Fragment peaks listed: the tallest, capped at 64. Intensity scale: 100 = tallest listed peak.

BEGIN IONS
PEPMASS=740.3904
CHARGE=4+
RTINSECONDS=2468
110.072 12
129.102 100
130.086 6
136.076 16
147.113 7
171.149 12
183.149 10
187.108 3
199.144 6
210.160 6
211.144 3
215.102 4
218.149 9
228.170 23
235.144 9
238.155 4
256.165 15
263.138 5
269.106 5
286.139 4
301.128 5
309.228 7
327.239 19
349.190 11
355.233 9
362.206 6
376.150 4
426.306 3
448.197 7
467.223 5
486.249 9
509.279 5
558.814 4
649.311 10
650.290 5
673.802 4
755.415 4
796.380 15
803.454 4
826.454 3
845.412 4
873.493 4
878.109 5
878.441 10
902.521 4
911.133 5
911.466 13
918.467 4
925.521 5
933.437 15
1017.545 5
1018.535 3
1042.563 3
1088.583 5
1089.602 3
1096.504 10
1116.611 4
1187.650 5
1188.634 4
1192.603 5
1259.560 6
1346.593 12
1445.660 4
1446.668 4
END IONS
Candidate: VKVVYVARNAKDVAVSYYHFYHMAK
Probability: 99%
Modifications: none
Molecular formula: C139H208N36O34S
Theoretical neutral mass: 2957.5374 Da
Bonds covered: 14 of 24
Annotated peaks:
  147.11 y1
  218.15 y2
  349.19 y3
  486.25 y4
  649.31 y5
  796.38 y6
  933.44 y7
  467.22 y7^2+
  1096.50 y8
  1259.56 y9
  1346.59 y10
  673.80 y10^2+
  1445.66 y11
  878.11 y22^3+
  911.13 y23^3+
  228.17 b2
  327.24 b3
  426.31 b4
  129.10 y1-18
  130.09 y1-17
  210.16 b2-18
  211.14 b2-17
  309.23 b3-18
  171.15 int. VV-28
  187.11 int. VS
  199.14 int. VV
  215.10 int. DV
  235.14 int. VY-28
  263.14 int. VY
  269.11 int. HM
  286.14 int. DVA
  301.13 int. YH
  362.21 int. VVY
  448.20 int. YHF
  110.07 immonium H
  136.08 immonium Y
  878.44 y22^3+ 13C
  911.47 y23^3+ 13C
  1446.67 y11 13C

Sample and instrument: Sample origin: Homo sapiens. The proteins were cleaved with trypsin. Acquired with HCD fragmentation.